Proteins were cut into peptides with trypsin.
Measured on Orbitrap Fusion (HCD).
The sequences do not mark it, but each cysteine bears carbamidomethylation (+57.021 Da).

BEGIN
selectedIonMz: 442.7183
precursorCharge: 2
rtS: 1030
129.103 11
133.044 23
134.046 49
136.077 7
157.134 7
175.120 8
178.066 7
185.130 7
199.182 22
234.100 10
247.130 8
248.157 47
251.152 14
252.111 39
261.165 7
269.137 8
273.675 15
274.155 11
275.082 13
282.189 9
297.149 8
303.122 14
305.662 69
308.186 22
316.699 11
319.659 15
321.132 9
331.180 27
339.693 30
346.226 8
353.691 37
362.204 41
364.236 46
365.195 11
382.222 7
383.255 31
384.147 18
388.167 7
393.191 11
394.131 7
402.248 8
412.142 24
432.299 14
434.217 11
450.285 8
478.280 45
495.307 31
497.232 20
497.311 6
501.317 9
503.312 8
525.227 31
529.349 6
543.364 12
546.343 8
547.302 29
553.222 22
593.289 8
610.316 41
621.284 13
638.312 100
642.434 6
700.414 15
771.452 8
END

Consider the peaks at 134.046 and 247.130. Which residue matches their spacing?
A difference of 113.084 is observed; it matches leucine or isoleucine (L/I), residue mass 113.084.

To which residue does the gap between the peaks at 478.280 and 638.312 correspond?
The distance between the peaks is 160.032, which fits the residue mass of cysteine (C) with carbamidomethylation, 160.031.

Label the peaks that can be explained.
134.046 = y1 +D; 247.130 = y2 +L; 364.236 = b3 +LIH; 478.280 = b4 +N; 638.312 = b5 +C; 319.659 = b5++; 346.226 = b3-H2O; 621.284 = b5-NH3; 199.182 = a2; 450.285 = a4; 610.316 = a5; 365.195 = int IHN; 388.167 = int NCL; 412.142 = int HNC; 525.227 = int IHNC; 133.044 = Imm-C(cam)

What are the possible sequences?
LIHNCLD [fairly confident]

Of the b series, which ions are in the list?
b3, b4 and b5.

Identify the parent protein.
Uncharacterized protein (kuste4184, Q1Q4K3, Kuenenia stuttgartiensis), residues 417 to 423 (not unique: other genes encoding it, 1).